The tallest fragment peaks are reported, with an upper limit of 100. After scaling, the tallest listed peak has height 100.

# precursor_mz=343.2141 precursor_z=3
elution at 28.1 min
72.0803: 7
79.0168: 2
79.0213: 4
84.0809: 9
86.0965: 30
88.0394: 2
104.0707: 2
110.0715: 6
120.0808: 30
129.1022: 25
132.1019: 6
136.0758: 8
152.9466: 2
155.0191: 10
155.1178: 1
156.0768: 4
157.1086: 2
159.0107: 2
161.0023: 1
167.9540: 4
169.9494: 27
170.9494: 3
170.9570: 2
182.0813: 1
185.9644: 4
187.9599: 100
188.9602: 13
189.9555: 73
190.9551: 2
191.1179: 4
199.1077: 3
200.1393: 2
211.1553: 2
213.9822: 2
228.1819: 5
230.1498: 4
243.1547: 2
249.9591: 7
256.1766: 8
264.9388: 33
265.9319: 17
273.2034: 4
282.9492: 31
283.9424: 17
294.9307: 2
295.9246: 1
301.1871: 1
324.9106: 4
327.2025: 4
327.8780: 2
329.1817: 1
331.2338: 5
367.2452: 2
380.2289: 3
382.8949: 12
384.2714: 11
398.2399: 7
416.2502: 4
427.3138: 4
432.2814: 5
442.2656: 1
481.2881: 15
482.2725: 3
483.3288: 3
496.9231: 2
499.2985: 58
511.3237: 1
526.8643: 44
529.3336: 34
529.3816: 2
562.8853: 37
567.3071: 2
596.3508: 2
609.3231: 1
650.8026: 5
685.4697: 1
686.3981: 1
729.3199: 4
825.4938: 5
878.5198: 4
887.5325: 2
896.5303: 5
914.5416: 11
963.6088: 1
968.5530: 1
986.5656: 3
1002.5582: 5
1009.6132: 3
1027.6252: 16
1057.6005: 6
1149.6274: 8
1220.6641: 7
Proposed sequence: RVKDPTKAL
P(correct): 99%
Other contenders: none
Mods: none
Chemical formula: C45H82N14O13
Monoisotopic mass: 1026.6186 Da
Mass error: +1.8 ppm
Matched intensity: 31%
Protein: Ubiquitin carboxyl-terminal hydrolase 45 (USP45, Q70EL2)
Position in protein: 2-10
Observed mass: 1026.620 Da
Residues whose order the peaks leave open: R1-V2
Identified fragments: 72.0803: V immonium, 84.0809: K-NH3 immonium, 86.0965: L/I immonium, 88.0394: D immonium, 120.0808: b2-NH3++, 132.1019: y1, 228.1819: a2, 256.1766: b2, 301.1871: internal TKA, 327.2025: internal PTK, 331.2338: y3, 367.2452: b3-NH3, 384.2714: b3, 398.2399: internal PTKA, 432.2814: y4, 481.2881: b4-H2O, 482.2725: b4-NH3, 499.2985: b4, 511.3237: y5-H2O, 529.3336: y5, 596.3508: b5, 825.4938: b7, 878.5198: b8-H2O, 896.5303: b8, 1027.6252: prec

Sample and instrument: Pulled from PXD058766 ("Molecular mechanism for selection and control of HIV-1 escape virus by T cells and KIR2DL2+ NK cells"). The study covers Homo sapiens and Human immunodeficiency virus 1. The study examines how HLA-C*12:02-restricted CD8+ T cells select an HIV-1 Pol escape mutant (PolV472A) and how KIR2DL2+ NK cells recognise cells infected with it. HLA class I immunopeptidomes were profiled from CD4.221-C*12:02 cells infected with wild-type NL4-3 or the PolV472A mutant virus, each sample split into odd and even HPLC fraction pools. Recorded for this sample: strain: CD4.221-C*12:02; material: B lymphoblastoid cells; treatment: HIV-1 NL4-3 PolV472A infection; genotype: virus Pol V472A mutant; time: 3 days post infection; extract: HLA class I peptides (W6/32 immunoprecipitation); fraction: odd fraction pool. Enzyme field: none; sample not digested. Spectra from Q Exactive HF.